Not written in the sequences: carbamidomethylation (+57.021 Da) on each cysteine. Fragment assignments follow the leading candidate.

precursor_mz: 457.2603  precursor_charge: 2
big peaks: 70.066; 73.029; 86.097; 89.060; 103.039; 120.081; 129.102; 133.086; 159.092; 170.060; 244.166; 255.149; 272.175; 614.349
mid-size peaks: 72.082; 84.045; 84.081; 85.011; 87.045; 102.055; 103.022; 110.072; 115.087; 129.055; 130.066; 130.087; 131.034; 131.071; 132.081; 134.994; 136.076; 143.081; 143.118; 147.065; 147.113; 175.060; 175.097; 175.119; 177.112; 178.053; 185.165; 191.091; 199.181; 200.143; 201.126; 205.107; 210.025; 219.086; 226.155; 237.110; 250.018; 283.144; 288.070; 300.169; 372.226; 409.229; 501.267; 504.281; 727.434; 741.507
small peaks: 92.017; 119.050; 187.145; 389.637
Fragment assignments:
147.113: y(1)
244.166: y(2)
372.226: y(4)
501.267: y(5)
614.349: y(6)
727.434: y(7)
300.169: b(2)
129.102: y(1)-H2O
130.087: y(1)-NH3
226.155: y(2)-H2O
272.175: a(2)
70.066: imm. P
84.045: imm. E-H2O
84.081: imm. K-NH3
86.097: imm. L/I
102.055: imm. E
159.092: imm. W
Putative peptide: WLIEGAPK (prob. 0.99)
Chemical formula: C44H68N10O11
Calculated monoisotopic mass: 912.5069 Da
Error: -0.9 ppm
Explained intensity: 37%
Cleavages seen: 6 of 7
Protein: Glycogen [starch] synthase isoform 2 (GSY2, P27472)
Protein positions: 95-102
Organism: Saccharomyces cerevisiae
Measured neutral mass: 912.506 Da
Stretches of unproven order: G5-A6

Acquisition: The study covers Chlamydomonas reinhardtii and Saccharomyces cerevisiae. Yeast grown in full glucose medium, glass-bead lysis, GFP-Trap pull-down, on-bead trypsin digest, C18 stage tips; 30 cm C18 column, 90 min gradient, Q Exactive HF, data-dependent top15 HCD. Experimental condition: material: cell lysate; medium: full medium with 2% glucose; extract: GFP-Trap co-immunoprecipitation, on-bead tryptic digest. enzyme=trypsin. The mass spectrometer was Q Exactive HF. Peaks come from MaxQuant's processed lists, in which most multiply charged fragments are given as 1+.